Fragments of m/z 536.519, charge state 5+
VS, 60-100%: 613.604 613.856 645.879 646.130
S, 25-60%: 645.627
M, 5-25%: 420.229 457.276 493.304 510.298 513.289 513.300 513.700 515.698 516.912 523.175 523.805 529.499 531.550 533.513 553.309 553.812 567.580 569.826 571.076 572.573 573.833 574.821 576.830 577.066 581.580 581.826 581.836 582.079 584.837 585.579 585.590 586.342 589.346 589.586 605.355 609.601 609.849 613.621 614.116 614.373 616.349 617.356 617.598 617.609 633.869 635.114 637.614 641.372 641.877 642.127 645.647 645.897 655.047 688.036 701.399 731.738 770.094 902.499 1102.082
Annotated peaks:
  645.879 b11-18^2+
  493.304 y7^2+
  902.499 y13-17^2+
  655.047 y15^3+
Candidate sequences:
1) VKKGFRAAFRFQKELERWRLL [60%]
Observed mass: 2677.559 Da

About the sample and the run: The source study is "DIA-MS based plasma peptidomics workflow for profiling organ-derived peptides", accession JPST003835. The sample under study is from Mus musculus. Sample details: material: liver; extract: endogenous peptide extract. Protease digestion: not performed. The measurements were made on timsTOF HT.